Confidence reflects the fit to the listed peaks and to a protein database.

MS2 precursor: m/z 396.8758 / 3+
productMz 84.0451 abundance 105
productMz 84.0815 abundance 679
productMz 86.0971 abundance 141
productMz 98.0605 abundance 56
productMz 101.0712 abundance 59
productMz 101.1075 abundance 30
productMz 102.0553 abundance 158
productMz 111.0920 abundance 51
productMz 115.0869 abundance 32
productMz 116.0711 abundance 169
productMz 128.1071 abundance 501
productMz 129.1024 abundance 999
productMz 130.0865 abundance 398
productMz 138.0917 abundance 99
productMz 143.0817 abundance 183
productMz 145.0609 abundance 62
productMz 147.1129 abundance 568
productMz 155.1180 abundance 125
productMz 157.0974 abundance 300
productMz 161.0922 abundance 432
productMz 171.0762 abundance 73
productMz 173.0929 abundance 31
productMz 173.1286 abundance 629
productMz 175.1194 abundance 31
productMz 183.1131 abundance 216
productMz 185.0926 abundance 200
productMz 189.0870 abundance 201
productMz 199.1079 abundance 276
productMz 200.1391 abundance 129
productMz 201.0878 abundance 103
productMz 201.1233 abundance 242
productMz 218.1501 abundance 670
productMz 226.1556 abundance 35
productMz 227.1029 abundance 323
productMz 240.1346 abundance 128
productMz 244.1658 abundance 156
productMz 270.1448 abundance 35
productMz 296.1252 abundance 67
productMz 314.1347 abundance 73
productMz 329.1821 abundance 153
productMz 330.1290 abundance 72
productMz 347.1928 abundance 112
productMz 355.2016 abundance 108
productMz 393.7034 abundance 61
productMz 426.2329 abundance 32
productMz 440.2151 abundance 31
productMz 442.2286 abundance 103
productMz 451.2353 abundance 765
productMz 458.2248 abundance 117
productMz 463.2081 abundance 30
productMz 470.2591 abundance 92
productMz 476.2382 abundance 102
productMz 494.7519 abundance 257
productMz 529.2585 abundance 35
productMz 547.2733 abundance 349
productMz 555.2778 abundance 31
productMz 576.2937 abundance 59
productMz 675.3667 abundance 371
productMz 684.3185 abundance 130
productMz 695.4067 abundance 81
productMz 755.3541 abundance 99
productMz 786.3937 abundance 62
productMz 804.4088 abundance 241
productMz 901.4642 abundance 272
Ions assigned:
| m/z | ion |
|---|---|
| 147.1129 | y1 |
| 218.1501 | y2 |
| 347.1928 | y3 |
| 476.2382 | y4 |
| 547.2733 | y5 |
| 675.3667 | y6 |
| 804.4088 | y7 |
| 901.4642 | y8 |
| 451.2353 | y8++ |
| 494.7519 | y9++ |
| 201.1233 | b2 |
| 129.1024 | y1-H2O |
| 130.0865 | y1-NH3 |
| 200.1391 | y2-H2O |
| 329.1821 | y3-H2O |
| 458.2248 | y4-H2O |
| 529.2585 | y5-H2O |
| 786.3937 | y7-H2O |
| 393.7034 | y7-H2O++ |
| 442.2286 | y8-H2O++ |
| 183.1131 | b2-H2O |
| 270.1448 | b3-H2O |
| 173.1286 | a2 |
| 157.0974 | int(SP-CO) |
| 161.0922 | int(TS-CO) |
| 171.0762 | int(TS-H2O) |
| 173.0929 | int(AE-CO) |
| 185.0926 | int(SP) |
| 189.0870 | int(TS) |
| 199.1079 | int(PE-CO) |
| 201.0878 | int(AE) |
| 227.1029 | int(PE) |
| 296.1252 | int(SPE-H2O) |
| 314.1347 | int(SPE) |
| 330.1290 | int(AEE) |
| 426.2329 | int(PEKA) |
| 555.2778 | int(PEKAE) |
| 684.3185 | int(PEKAEE) |
| 84.0451 | immonium E-H2O |
| 84.0815 | immonium K-NH3 |
| 101.1075 | immonium K |
| 102.0553 | immonium E |
Possible identities:
1. VTSPEKAEEAK, 99%
Modified residues: none
Mass error: +1.8 ppm
Share of listed intensity explained: 81%
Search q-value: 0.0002
Species: Felis catus
Precursor neutral mass: 1187.606 Da
Residues the ladder does not order: V1-T2

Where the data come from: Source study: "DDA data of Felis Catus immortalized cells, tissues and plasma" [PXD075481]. The sample under study is from Felis catus. Digestion of the proteins employed trypsin. Setup: Q Exactive HF, HCD.